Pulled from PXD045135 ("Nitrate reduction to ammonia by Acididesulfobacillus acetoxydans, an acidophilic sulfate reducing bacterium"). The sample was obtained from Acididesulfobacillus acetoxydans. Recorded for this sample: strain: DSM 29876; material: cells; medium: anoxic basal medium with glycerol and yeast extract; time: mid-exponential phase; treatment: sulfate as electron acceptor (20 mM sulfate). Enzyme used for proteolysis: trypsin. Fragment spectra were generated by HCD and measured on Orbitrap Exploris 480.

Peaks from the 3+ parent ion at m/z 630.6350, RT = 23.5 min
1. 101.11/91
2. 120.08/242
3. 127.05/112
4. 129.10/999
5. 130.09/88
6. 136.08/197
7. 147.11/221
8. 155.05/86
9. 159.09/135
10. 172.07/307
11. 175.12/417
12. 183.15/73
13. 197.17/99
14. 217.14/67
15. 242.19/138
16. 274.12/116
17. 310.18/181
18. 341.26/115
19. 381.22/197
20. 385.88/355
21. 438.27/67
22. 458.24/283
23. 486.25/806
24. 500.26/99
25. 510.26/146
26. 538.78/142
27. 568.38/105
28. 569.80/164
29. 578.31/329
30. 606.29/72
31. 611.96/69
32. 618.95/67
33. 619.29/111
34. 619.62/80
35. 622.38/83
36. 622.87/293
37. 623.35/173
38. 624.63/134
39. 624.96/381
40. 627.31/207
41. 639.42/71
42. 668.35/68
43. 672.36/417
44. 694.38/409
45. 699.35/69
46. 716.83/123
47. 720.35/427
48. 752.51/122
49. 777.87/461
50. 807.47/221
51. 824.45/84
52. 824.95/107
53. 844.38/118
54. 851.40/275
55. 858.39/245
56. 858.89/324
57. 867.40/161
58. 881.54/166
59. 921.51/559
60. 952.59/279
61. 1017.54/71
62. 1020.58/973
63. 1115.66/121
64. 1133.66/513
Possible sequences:
1. GNFDWDRWQARPGER: probable, 90%
Calculated monoisotopic mass: 1888.8717 Da; Error: +6.0 ppm; Share of listed intensity explained: 33%; Cleavages seen: 5 of 14; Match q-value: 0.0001; Protein's organism: Acididesulfobacillus acetoxydans; Stretches of unproven order: G1-N2, F3-D6, W8-R11, P12-E14
What each peak is: 175.12 is y1, 458.24 is y4, 500.26 is y8^2+, 578.31 is y9^2+, 172.07 is b2, 716.83 is b11^2+, 858.39 is b14^2+, 668.35 is y6-NH3, 569.80 is y9-NH3^2+, 627.31 is y10-NH3^2+, 720.35 is y11-NH3^2+, 777.87 is y12-NH3^2+, 851.40 is y13-NH3^2+, 155.05 is b2-NH3, 624.63 is precursor-H2O^3+, 624.96 is precursor-NH3^3+, 120.08 is immonium F, 159.09 is immonium W, 858.89 is b14^2+ isotope
Likely co-fragmented peptide: KLVNIAIEAYK [z=2] - 147.11 is y1, 242.19 is b2, 310.18 is y2, 341.26 is b3, 381.22 is y3, 510.26 is y4, 568.38 is b5, 623.35 is y5, 639.42 is b6, 694.38 is y6, 752.51 is b7, 807.47 is y7, 921.51 is y8, 952.59 is b9, 1020.58 is y9, 1115.66 is b10, 1133.66 is y10